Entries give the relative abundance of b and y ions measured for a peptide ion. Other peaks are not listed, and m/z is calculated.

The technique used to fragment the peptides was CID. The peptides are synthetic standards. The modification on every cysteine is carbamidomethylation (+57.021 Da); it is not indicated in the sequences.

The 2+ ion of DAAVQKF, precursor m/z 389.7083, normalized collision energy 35
166.086 28 y1
187.071 55 b2
258.108 53 b3
261.158 2 y4++
294.181 13 y2
296.676 10 y5++
307.169 5 b6++
332.195 3 y6++
357.177 61 b4
422.240 82 y3
485.235 13 b5
521.308 76 y4
592.345 100 y5
613.330 33 b6

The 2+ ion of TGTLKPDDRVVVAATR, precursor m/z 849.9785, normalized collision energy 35
260.124 2 b3
373.208 2 b4
418.241 6 y4
436.277 9 y8++
493.791 12 y9++
501.303 3 b5
517.309 5 y5
542.293 2 b10++
591.828 3 b11++
598.356 2 b6
599.831 16 y11++
616.378 6 y6
641.362 2 b12++
663.878 7 y12++
676.880 3 b13++
712.399 4 b14++
713.383 21 b7
715.446 25 y7
720.420 4 y13++
762.923 4 b15++
770.944 8 y14++
799.455 6 y15++
828.410 100 b8
871.547 34 y8
984.511 5 b9
986.574 25 y9
1083.579 3 b10
1182.648 12 b11
1198.654 12 y11
1281.716 4 b12
1352.753 2 b13
1423.790 3 b14
1524.838 6 b15

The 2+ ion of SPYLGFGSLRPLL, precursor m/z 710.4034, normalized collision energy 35
245.186 1 y2
342.239 28 y3
348.155 21 b3
461.239 22 b4
480.287 9 y9++
498.340 23 y4
518.261 14 b5
539.788 8 b10++
588.314 5 b11++
611.424 19 y5
618.361 21 y11++
644.856 49 b12++
665.329 27 b6
666.887 22 y12++
698.456 14 y6
722.351 3 b7
755.477 48 y7
809.383 6 b8
902.546 29 y8
922.467 10 b9
959.567 100 y9
1072.651 26 y10
1078.568 78 b10
1235.715 5 y11

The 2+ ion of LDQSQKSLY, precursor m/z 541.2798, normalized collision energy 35
182.081 39 y1
229.118 6 b2
295.165 9 y2
357.177 6 b3
382.197 2 y3
394.201 6 b7++
427.224 22 y7++
444.209 4 b4
450.743 26 b8++
484.738 2 y8++
510.292 12 y4
572.267 10 b5
638.351 7 y5
700.362 7 b6
725.383 18 y6
787.394 18 b7
853.441 8 y7
900.479 100 b8
968.468 3 y8

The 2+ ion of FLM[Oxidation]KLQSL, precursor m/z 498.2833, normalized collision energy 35
219.134 26 y2
261.160 30 b2
347.193 6 y3
368.207 7 y6++
389.220 6 b6++
408.195 10 b3
424.749 24 y7++
432.736 47 b7++
460.277 2 y4
536.290 5 b4
588.372 23 y5
649.374 9 b5
735.407 100 y6
777.433 46 b6
848.491 4 y7
864.465 8 b7

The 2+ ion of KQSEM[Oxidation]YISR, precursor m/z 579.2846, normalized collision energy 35
175.119 9 y1
257.161 6 b2
262.151 16 y2
375.235 12 y3
451.208 6 y7++
473.235 9 b4
492.229 6 b8++
515.237 38 y8++
538.298 59 y4
620.271 6 b5
685.334 22 y5
783.334 9 b6
814.376 12 y6
896.418 9 b7
901.408 100 y7
983.450 12 b8
1029.467 69 y8

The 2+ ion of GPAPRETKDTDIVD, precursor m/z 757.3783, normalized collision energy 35
226.119 1 b3
476.746 2 b9++
479.272 2 b5
518.246 2 y9++
527.270 30 b10++
562.272 3 y5
584.783 31 b11++
596.296 1 y10++
608.315 4 b6
641.325 60 b12++
644.823 6 y11++
677.299 33 y6
680.341 2 y12++
690.859 100 b13++
709.363 6 b7
837.458 12 b8
906.441 2 y8
952.485 14 b9
1035.484 2 y9
1053.532 5 b10
1168.559 8 b11
1281.643 2 b12
1288.638 1 y11

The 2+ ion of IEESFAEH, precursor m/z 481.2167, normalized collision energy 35
156.077 2 y1
243.134 48 b2
252.116 1 y4++
285.119 2 y2
356.156 8 y3
372.177 9 b3
424.675 6 y7++
459.209 5 b4
503.225 8 y4
590.257 21 y5
606.277 2 b5
719.299 100 y6
848.342 12 y7

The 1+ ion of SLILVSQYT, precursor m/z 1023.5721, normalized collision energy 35
314.207 2 b3
427.292 7 b4
498.219 7 y4
526.360 24 b5
597.288 5 y5
613.392 9 b6
710.372 6 y6
741.451 19 b7
823.456 4 y7
904.514 100 b8

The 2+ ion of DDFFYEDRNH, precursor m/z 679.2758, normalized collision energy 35
231.061 2 b2
270.120 2 y2
378.130 26 b3
417.180 6 y6++
426.221 22 y3
490.715 20 y7++
525.198 12 b4
541.248 24 y4
564.249 72 y8++
621.762 43 y9++
670.290 100 y5
688.261 4 b5
817.304 6 b6
833.354 67 y6
932.331 5 b7
980.422 21 y7
1088.432 6 b8
1127.490 1 y8
1202.475 20 b9